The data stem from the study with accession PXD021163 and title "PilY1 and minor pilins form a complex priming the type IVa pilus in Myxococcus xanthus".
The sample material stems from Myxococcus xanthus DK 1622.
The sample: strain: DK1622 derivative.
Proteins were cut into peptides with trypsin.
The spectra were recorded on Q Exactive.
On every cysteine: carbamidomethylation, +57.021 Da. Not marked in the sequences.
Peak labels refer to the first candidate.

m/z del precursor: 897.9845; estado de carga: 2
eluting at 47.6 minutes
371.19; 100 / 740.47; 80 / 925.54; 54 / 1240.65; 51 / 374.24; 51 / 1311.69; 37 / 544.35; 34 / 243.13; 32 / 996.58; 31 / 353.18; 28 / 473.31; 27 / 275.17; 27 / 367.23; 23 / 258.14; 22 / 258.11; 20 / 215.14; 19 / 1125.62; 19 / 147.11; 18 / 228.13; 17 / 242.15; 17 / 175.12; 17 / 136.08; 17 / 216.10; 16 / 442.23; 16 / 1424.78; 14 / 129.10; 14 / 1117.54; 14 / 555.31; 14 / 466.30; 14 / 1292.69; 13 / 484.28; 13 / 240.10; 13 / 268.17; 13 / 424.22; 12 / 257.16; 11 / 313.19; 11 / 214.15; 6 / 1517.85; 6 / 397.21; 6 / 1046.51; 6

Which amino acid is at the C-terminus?
Residue: lysine (K).

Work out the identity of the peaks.
- y(1) +K, 147.11
- y(2) +Q, 275.17
- y(3) +V, 374.24
- y(4) +V, 473.31
- y(5) +A, 544.35
- y(7) +PV, 740.47
- y(9) +GQ, 925.54
- y(10) +A, 996.58
- y(11) +E, 1125.62
- y(12) +N[Deamidated], 1240.65
- y(13) +A, 1311.69
- y(14) +L, 1424.78
- b(2) +IE, 243.13
- b(3) +Q, 371.19
- b(4) +L, 484.28
- b(5) +A, 555.31
- y(1)-H2O, 129.10
- y(2)-H2O, 257.16
- y(2)-NH3, 258.14
- b(3)-H2O, 353.18
- a(2), 215.14
- internal QL-CO, 214.15
- internal VQ, 228.13
- internal EQ-H2O, 240.10
- internal QL, 242.15
- internal EQ, 258.11
- internal PVA, 268.17
- internal QLA, 313.19
- internal PVAV, 367.23
- internal EQLA, 442.23
- internal PVAVV, 466.30

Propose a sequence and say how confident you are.
IEQLAN[Deamidated]EAGQPVAVVQK (very strong)

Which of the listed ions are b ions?
b2, b3, b4 and b5.

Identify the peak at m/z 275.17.
The peak at m/z 275.17 is assigned to y(2), which represents the last 2 residues (QK), charge 1+.

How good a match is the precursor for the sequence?
Calculation gives m/z 897.9834, hence an error of +1.2 ppm.